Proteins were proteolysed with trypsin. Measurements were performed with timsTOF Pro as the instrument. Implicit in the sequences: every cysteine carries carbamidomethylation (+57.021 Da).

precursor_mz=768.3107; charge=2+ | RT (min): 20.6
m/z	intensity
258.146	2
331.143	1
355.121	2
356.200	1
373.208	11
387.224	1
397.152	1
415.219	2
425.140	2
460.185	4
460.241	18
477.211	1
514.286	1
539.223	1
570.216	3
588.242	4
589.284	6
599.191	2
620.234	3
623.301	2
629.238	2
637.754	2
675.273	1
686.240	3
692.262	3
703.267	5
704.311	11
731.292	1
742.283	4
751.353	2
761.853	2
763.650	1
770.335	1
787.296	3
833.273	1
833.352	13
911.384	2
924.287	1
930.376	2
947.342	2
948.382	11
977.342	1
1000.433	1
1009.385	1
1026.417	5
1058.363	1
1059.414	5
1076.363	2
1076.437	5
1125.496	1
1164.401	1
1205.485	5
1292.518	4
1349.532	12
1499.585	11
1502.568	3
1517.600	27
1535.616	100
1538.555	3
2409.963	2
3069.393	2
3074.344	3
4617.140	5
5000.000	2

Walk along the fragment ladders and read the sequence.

Neutral precursor mass: 1534.607 Da, from m/z 768.3107 at charge 2+.

y series, read from the C-terminus, starting from water plus a proton (19.018):
y? 373.208: +354.190 = a stretch of undetermined residues
y? 460.241: +87.033 = S
y? 589.284: +129.043 = E
y? 704.311: +115.027 = D
y? 833.352: +129.041 = E
y? 948.382: +115.030 = D
y? 1076.437: +128.055 = Q
y? 1205.485: +129.048 = E
y? 1292.518: +87.033 = S
y? 1349.532: +57.014 = G
The whole peptide (MH+) lies 186.08 above the last y ion, matching W

The b ions, taken from the N-terminus, build up from a proton (1.007):
b? 331.143: +330.136 = a stretch of undetermined residues
b? 460.185: +129.042 = E
b? 588.242: +128.057 = Q
b? 703.267: +115.025 = D
b? 947.342: +244.075 = a gap (could be D + E, or M(+15.99) + P, in either order)

Combined: WGSEQDEDES[gap 354.190]. These steps give only the mass of each gap.

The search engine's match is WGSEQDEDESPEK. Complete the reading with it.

- PEK: calculated 354.190, observed 354.190
Peptide mass: 1534.606 Da (calculated).

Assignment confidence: 99%
Annotation:
y2-H2O	258.15
b3	331.14
y3	373.21
b4	460.19
y4	460.24
b5	588.24
y5	589.28
y11-H2O²⁺	637.75
y12²⁺	675.27
b6-NH3	686.24
b6	703.27
y6	704.31
y7	833.35
y8-H2O	930.38
b8	947.34
y8	948.38
b9-H2O	1058.36
y9-NH3	1059.41
y9	1076.44
y10	1205.49
y11	1292.52
y12	1349.53
p	1535.62